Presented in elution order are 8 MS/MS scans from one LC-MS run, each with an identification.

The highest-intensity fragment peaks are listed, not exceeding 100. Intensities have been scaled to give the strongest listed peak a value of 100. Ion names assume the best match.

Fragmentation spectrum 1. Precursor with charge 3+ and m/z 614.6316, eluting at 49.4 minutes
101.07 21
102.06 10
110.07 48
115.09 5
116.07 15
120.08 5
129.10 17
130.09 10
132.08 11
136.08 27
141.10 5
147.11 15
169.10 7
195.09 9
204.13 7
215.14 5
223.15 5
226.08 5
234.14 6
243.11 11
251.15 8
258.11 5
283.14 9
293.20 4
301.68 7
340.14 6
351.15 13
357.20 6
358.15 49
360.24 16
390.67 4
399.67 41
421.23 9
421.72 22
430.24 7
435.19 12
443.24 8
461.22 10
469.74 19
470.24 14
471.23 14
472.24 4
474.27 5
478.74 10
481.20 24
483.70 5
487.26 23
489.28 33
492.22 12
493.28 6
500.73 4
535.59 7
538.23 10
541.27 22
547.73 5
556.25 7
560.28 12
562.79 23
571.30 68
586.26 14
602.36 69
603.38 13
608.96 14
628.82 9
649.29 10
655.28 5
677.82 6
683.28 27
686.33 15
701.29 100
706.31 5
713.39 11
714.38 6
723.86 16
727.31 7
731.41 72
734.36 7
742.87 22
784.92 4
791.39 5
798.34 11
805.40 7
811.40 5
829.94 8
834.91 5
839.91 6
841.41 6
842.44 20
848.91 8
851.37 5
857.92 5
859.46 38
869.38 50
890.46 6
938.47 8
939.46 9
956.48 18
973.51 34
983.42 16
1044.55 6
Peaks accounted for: [(147.11, "y1"), (204.13, "y2"), (360.24, "y3"), (602.36, "y5"), (301.68, "y5(2+)"), (731.41, "y6"), (129.10, "y1-H2O"), (130.09, "y1-NH3"), (713.39, "y6-H2O"), (714.38, "y6-NH3"), (357.20, "y6-H2O(2+)"), (742.87, "y13-NH3(2+)"), (538.23, "b6-H2O"), (608.96, "parent-NH3(3+)"), (101.07, "imm. Q"), (102.06, "imm. E")]
ID: [-17.0265]-QAASSQEPSELEELRGK (90%)
Modified residues: cyclisation to pyroglutamate on the N-terminus | Bond coverage: 5 of 16 | Species: Mus musculus | Residues the ladder does not order: Q1-L11, E13-L14

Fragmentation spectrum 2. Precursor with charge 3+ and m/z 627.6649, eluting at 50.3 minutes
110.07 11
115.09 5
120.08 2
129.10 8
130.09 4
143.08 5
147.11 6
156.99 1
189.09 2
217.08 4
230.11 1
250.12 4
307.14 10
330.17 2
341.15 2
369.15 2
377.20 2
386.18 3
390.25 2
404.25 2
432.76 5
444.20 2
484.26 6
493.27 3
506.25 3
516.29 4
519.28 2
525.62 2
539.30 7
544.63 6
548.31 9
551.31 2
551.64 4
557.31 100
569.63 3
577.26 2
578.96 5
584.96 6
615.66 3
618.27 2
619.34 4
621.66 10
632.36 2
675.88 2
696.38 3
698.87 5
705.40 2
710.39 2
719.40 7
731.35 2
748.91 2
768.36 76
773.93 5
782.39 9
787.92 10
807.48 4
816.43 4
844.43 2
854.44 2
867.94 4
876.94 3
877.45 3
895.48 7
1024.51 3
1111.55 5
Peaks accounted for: [(147.11, "y1"), (250.12, "y2"), (307.14, "y3"), (444.20, "y4"), (618.27, "y6"), (731.35, "y7"), (844.43, "y8"), (557.31, "y10(2+)"), (698.87, "y13(2+)"), (551.31, "y15(3+)"), (386.18, "b4"), (768.36, "b8"), (519.28, "b10(2+)"), (632.36, "b12(2+)"), (675.88, "b13(2+)"), (719.40, "b14(2+)"), (787.92, "b15(2+)"), (816.43, "b16(2+)"), (867.94, "b17(2+)"), (129.10, "y1-H2O"), (130.09, "y1-NH3"), (548.31, "y10-H2O(2+)"), (369.15, "b4-NH3"), (710.39, "b14-H2O(2+)"), (621.66, "parent-H2O(3+)"), (110.07, "imm. H"), (551.64, "y15(3+) 13C")]
ID: GGDRVPADLRIISSHGCK (99%)
Modified residues: none | Bond coverage: 12 of 17 | Species: Mus musculus | Residues the ladder does not order: G1-D3, P6-D8, L9-R10

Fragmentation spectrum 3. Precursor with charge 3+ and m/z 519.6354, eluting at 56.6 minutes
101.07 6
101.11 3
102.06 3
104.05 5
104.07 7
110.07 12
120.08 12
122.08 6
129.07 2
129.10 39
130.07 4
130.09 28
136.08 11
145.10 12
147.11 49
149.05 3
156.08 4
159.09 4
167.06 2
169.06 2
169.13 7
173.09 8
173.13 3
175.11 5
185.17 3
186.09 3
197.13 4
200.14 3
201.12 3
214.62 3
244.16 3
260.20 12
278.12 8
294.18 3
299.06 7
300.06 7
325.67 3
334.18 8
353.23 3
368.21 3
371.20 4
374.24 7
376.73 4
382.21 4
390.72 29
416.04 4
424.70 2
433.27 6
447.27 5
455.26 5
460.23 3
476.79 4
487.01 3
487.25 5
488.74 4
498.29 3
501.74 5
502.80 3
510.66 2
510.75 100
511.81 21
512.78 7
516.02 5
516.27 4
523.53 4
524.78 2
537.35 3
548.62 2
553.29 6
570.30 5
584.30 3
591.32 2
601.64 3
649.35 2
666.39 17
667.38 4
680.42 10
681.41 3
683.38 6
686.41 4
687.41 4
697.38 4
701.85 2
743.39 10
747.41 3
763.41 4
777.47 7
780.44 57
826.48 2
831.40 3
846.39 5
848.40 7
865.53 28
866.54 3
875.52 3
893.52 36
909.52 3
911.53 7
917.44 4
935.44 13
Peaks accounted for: [(147.11, "y1"), (371.20, "y3"), (680.42, "y6"), (777.47, "y7"), (686.41, "y12(2+)"), (186.09, "b2"), (570.30, "b5"), (683.38, "b6"), (780.44, "b7"), (390.72, "b7(2+)"), (129.10, "y1-H2O"), (130.09, "y1-NH3"), (169.06, "b2-NH3"), (763.41, "b7-NH3"), (382.21, "b7-NH3(2+)"), (101.07, "imm. Q"), (101.11, "imm. K"), (110.07, "imm. H")]
ID: GQDIRIPPPLVHSK (99%)
Modified residues: none | Bond coverage: 7 of 13 | Species: Mus musculus | Residues the ladder does not order: G1-Q2, D3-R5, P9-V11, H12-S13

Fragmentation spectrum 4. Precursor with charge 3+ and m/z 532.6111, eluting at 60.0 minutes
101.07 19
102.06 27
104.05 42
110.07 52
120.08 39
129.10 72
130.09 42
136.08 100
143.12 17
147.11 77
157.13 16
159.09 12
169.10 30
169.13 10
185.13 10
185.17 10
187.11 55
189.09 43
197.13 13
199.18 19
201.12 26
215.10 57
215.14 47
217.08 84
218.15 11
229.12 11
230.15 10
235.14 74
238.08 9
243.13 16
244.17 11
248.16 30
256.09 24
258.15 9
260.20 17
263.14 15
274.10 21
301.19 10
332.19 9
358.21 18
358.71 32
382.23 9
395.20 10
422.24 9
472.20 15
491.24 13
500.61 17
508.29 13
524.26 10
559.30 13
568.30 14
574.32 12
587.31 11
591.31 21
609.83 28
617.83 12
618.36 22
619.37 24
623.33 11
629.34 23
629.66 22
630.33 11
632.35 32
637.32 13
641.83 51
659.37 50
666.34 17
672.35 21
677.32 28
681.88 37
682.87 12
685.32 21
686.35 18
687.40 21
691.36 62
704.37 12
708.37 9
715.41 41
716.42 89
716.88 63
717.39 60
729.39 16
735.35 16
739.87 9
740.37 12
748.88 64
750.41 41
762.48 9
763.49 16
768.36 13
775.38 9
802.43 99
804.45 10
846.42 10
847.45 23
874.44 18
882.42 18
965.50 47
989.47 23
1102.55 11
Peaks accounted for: [(147.11, "y1"), (248.16, "y2"), (395.20, "y3"), (637.32, "y5"), (768.36, "y6"), (591.31, "y10(2+)"), (641.83, "y11(2+)"), (691.36, "y12(2+)"), (748.88, "y13(2+)"), (215.10, "b2"), (729.39, "b7"), (129.10, "y1-H2O"), (130.09, "y1-NH3"), (230.15, "y2-H2O"), (704.37, "y6-CH4SO"), (559.30, "y10-CH4SO(2+)"), (609.83, "y11-CH4SO(2+)"), (659.37, "y12-CH4SO(2+)"), (716.88, "y13-CH4SO(2+)"), (739.87, "y13-H2O(2+)"), (740.37, "y13-NH3(2+)"), (187.11, "a2"), (102.06, "imm. E"), (104.05, "imm. M")]
ID: VDVTSRAVMEIM[+15.9949]TK (99%)
Modified residues: oxidation on M12 | Bond coverage: 10 of 13 | Species: Mus musculus | Residues the ladder does not order: S5-A7, E10-I11

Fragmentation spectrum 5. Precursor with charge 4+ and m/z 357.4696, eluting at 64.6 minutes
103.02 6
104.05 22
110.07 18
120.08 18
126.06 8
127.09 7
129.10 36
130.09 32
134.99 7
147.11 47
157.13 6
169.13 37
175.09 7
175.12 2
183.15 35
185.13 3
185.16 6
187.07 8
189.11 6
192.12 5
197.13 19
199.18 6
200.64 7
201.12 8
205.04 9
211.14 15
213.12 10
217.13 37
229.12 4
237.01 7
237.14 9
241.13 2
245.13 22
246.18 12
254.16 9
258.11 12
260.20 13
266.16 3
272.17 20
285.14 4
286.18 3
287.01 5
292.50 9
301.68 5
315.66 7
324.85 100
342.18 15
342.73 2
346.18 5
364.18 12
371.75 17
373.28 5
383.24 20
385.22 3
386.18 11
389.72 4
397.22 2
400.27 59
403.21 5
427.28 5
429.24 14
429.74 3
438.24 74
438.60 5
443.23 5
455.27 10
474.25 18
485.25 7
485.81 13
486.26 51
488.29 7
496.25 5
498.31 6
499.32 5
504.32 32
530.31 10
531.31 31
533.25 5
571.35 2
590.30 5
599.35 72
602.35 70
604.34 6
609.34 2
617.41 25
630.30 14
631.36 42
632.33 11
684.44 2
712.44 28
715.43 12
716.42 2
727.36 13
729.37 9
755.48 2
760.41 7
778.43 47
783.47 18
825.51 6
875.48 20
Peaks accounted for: [(147.11, "y1"), (400.27, "y3"), (200.64, "y3(2+)"), (531.31, "y4"), (266.16, "y4(2+)"), (602.35, "y5"), (301.68, "y5(2+)"), (715.43, "y6"), (438.60, "y11(3+)"), (599.35, "b5"), (712.44, "b6"), (825.51, "b7"), (129.10, "y1-H2O"), (130.09, "y1-NH3"), (383.24, "y3-NH3"), (192.12, "y3-NH3(2+)"), (197.13, "b2-H2O"), (684.44, "a6"), (385.22, "int. RLD"), (486.26, "int. TRLD"), (498.31, "int. RLDI"), (104.05, "imm. M")]
ID: LTRLDILAMPRK (99%)
Modified residues: none | Bond coverage: 7 of 11 | Species: Mus musculus | Residues the ladder does not order: T2-D5, P10-R11
Likely interfering peptide: VPPFTFHVK (3+), giving y2 246.18, y4 530.31, y5 631.36, y6 778.43, y7 875.48

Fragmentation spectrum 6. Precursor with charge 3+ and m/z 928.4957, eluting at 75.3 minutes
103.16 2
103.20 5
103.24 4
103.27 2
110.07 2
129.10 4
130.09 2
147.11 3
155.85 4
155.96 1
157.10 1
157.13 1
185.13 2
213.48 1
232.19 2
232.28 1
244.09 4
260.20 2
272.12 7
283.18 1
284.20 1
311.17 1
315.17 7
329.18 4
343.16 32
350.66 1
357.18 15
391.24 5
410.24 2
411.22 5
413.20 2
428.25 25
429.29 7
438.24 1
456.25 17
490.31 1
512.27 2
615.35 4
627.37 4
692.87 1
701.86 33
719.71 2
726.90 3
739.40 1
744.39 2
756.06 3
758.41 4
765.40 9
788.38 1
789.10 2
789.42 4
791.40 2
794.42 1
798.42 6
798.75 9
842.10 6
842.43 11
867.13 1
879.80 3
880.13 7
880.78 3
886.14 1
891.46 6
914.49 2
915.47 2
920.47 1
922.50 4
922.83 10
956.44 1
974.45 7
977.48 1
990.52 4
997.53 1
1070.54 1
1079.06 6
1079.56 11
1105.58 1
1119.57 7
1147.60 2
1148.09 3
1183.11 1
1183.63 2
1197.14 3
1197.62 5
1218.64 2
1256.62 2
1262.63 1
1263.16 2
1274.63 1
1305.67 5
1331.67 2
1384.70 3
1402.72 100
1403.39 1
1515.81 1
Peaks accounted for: [(147.11, "y1"), (260.20, "y2"), (391.24, "y3"), (490.31, "y4"), (627.37, "y5"), (726.90, "y13(2+)"), (798.42, "y21(3+)"), (791.40, "b7"), (977.48, "b8"), (1105.58, "b9"), (1331.67, "b11"), (1079.06, "b19(2+)"), (1262.63, "b22(2+)"), (129.10, "y1-H2O"), (130.09, "y1-NH3"), (922.83, "parent-NH3(3+)"), (110.07, "imm. H"), (798.75, "y21(3+) 13C"), (1079.56, "b19(2+) 13C")]
ID: YRALASEWKPEIRLPSGSDHVMLK (90%)
Modified residues: none | Bond coverage: 10 of 23 | Species: Mus musculus | Residues the ladder does not order: Y1-A3, L4-E7, P10-E11, I12-D19
Likely interfering peptide: VGDAIPSVEVFEGEPGKK (2+), giving b2 157.10, b3 272.12, b4 343.16, y4 429.29, b5 456.25, y6 615.35, b8 739.40, y7 744.39, y8 891.46, y9 990.52, y10 1119.57, y11 1218.64, y12 1305.67, y13 1402.72, y14 1515.81

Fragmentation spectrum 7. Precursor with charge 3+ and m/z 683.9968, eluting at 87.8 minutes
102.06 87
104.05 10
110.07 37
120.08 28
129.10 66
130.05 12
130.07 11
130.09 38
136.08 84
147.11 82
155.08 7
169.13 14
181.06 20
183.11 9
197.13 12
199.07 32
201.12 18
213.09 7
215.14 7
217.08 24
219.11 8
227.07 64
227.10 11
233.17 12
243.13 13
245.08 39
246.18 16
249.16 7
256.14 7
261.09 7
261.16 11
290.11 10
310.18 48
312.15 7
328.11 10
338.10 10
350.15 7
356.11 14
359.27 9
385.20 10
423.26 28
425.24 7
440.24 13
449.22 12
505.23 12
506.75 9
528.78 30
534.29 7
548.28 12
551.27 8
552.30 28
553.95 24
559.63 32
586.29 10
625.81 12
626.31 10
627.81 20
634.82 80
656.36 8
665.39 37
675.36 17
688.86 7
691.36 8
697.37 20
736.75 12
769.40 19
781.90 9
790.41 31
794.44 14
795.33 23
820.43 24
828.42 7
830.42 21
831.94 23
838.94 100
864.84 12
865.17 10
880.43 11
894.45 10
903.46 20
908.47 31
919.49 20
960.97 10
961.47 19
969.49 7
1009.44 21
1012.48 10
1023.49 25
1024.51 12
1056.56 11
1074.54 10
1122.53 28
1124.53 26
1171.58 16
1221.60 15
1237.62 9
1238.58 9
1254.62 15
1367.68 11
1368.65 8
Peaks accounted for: [(147.11, "y1"), (310.18, "y2"), (423.26, "y3"), (552.30, "y4"), (665.39, "y5"), (794.44, "y6"), (908.47, "y7"), (1023.49, "y8"), (1237.62, "y10"), (697.37, "y11(2+)"), (790.41, "y12(2+)"), (838.94, "y13(2+)"), (559.63, "y13(3+)"), (903.46, "y14(2+)"), (960.97, "y15(2+)"), (245.08, "b2"), (129.10, "y1-H2O"), (130.09, "y1-NH3"), (534.29, "y4-H2O"), (688.86, "y11-NH3(2+)"), (781.90, "y12-NH3(2+)"), (830.42, "y13-NH3(2+)"), (894.45, "y14-H2O(2+)"), (227.07, "b2-H2O"), (356.11, "b3-H2O"), (795.33, "b6-H2O"), (505.23, "b8-H2O(2+)"), (102.06, "a1"), (217.08, "a2"), (197.13, "int. IT-H2O"), (215.14, "int. IT"), (227.10, "int. EP"), (243.13, "int. EL"), (440.24, "int. PWR"), (769.40, "int. PWRITD"), (136.08, "imm. Y"), (961.47, "y15(2+) 13C")]
ID: EDEPWRITDNELELYK (99%)
Modified residues: none | Bond coverage: 14 of 15 | Species: Mus musculus | Residues the ladder does not order: I7-T8

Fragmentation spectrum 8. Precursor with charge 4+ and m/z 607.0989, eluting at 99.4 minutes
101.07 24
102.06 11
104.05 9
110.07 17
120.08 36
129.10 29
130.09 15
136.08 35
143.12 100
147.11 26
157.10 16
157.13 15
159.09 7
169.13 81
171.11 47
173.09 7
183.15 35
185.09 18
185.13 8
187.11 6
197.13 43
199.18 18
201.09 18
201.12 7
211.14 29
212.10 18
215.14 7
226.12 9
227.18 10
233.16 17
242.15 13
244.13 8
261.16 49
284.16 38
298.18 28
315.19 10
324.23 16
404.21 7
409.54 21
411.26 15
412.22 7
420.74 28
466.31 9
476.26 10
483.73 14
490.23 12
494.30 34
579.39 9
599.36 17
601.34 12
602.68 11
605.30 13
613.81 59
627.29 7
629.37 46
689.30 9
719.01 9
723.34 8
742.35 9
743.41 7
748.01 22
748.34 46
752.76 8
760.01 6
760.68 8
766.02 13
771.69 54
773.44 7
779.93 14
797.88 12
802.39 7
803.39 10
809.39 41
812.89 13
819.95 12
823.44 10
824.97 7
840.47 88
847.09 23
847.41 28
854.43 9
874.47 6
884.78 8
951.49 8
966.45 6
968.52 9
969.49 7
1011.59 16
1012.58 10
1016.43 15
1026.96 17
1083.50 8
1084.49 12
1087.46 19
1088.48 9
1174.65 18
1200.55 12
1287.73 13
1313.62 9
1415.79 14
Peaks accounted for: [(147.11, "y1"), (629.37, "y6"), (315.19, "y6(2+)"), (743.41, "y7"), (840.47, "y8"), (420.74, "y8(2+)"), (171.11, "b2"), (242.15, "b3"), (129.10, "y1-H2O"), (130.09, "y1-NH3"), (201.12, "y2-NH3"), (823.44, "y8-NH3"), (412.22, "y8-NH3(2+)"), (951.49, "y9-NH3"), (143.12, "a2"), (101.07, "imm. Q"), (102.06, "imm. E"), (136.08, "imm. Y")]
ID: AVAEVLVRTIEYLQPNPASRAK (90%)
Modified residues: none | Bond coverage: 6 of 21 | Species: Mus musculus | Residues the ladder does not order: A1-V2, E4-Q14, P17-A21

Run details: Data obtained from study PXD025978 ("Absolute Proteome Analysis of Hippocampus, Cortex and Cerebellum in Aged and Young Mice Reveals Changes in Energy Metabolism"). The sample analysed here came from Mus musculus. Sample details: strain: C57BL/10J; extract: SDS lysate, MED FASP LysC and trypsin digest. The protein sample was treated with trypsin for digestion. Spectra were recorded on Q Exactive HF using HCD fragmentation.